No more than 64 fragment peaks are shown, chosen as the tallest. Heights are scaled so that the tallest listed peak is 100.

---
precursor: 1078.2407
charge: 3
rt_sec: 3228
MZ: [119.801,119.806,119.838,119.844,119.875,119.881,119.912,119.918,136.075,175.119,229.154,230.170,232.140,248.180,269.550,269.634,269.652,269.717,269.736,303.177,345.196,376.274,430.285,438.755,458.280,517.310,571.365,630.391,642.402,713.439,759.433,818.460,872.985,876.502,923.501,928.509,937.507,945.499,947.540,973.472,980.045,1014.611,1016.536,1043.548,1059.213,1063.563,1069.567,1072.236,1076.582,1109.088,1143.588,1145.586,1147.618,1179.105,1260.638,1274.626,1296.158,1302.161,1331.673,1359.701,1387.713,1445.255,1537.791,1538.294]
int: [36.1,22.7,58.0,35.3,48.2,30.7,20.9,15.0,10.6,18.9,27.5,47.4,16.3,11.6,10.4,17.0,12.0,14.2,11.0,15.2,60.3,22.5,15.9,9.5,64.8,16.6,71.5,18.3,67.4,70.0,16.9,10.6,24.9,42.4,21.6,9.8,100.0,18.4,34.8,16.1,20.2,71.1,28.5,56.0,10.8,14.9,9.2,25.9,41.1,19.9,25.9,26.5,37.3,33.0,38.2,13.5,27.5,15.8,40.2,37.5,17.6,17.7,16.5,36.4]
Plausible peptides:
  (+229.16)-DILAAYAEAPDEK(+229.16)LEEAGEEITLAGR - 99%
Modifications: a TMT 6/10/11-plex tag on the N-terminus and a TMT 6/10/11-plex tag on K13
Chemical formula: C136[13C]8H232N32[15N]2O49
Monoisotopic mass: 3231.6916 Da
Explained intensity: 68%
Bonds covered: 22 of 25
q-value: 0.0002
Protein's organism: Oceanidesulfovibrio marinus
Measured neutral mass: 3231.700 Da
Order not fixed by the main ion series: P10-D11, G18-E19, T22-L23
Marked peaks: 175.119: y1, 232.140: y2, 303.177: y3, 517.310: y5, 630.391: y6, 759.433: y7, 945.499: y9, 1016.536: y10, 1145.586: y11, 1274.626: y12, 1387.713: y13, 872.985: y14++, 937.507: y15++, 1043.548: y17++, 1143.588: y19++, 1179.105: y20++, 1260.638: y21++, 1296.158: y22++, 1331.673: y23++, 345.196: b1, 458.280: b2, 571.365: b3, 642.402: b4, 713.439: b5, 876.502: b6, 947.540: b7, 1076.582: b8, 1147.618: b9, 1359.701: b11, 923.501: b13++, 980.045: b14++, 1109.088: b16++, 1302.161: b20++, 928.509: y15-H2O++, 430.285: a2, 1072.236: prec-H2O+++, 136.075: immonium Y, 230.170: intact tag

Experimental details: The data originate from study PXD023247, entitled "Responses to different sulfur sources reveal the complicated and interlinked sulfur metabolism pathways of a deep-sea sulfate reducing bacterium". The sample was taken from Oceanidesulfovibrio marinus. Conditions of this sample: run type: fraction series; strain: CS1; material: cells. The digesting enzyme was trypsin. Tandem mass spectra were obtained on Q Exactive Plus by means of HCD fragmentation.